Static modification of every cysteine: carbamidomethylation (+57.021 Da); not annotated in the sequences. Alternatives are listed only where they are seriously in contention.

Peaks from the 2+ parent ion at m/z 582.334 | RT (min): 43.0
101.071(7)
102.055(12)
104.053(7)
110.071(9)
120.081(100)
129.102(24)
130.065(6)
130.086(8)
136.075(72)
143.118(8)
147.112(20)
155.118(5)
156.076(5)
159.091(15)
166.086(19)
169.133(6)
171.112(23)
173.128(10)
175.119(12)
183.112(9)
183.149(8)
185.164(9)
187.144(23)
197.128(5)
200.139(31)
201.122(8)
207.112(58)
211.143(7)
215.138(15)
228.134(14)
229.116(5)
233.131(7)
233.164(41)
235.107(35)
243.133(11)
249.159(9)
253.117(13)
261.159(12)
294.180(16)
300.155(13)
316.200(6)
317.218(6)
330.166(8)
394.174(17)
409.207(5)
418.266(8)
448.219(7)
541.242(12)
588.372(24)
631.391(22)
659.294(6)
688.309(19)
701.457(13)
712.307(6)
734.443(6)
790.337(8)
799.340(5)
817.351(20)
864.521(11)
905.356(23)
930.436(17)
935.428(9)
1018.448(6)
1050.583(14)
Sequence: LGEYLGLTGLK [almost certain]
Elemental formula: C54H90N12O16; Theoretical neutral mass: 1162.6598 Da; Matched intensity: 26%; Cleavages seen: 8 of 10; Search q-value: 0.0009; Observed mass: 1162.653 Da; Order not shown by the fragments: G6-L7, G9-L10
Labelled peaks:
102.055 imm. E
129.102 y1-H2O
130.086 y1-NH3
136.075 imm. Y
143.118 a2
147.112 y1
171.112 b2
300.155 b3
317.218 y3
418.266 y4
588.372 y6
701.457 y7
864.521 y8
1050.583 y10
Apparently also in the isolation window: AYLEFFCSK [z=2] - b2 235.107, y3 394.174, y4 541.242, y5 688.309, y6 817.351, y7 930.436

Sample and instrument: organism=Arabidopsis thaliana. The study looks for proteins that interact with QQS in Arabidopsis anthers at flower stages 12-15. Anthers from plants overexpressing tagged QQS (35S:QQS-Flag or 35S:QQS-GFP) and from wild type were immunoprecipitated with anti-FLAG or anti-GFP and analysed by MS. Wild type serves as the background control for each tag. Anthers at flower stages 12-15 were collected; proteins were immunoprecipitated via the FLAG or GFP tag and analysed by LC-MS/MS on an LTQ instrument. Sample details: material: anthers; time: flower stage 12-15; genotype: QQS overexpression (35S:QQS-Flag); extract: anti-FLAG immunoprecipitation. Proteins were subjected to digestion with trypsin. Instrument: LTQ, HCD.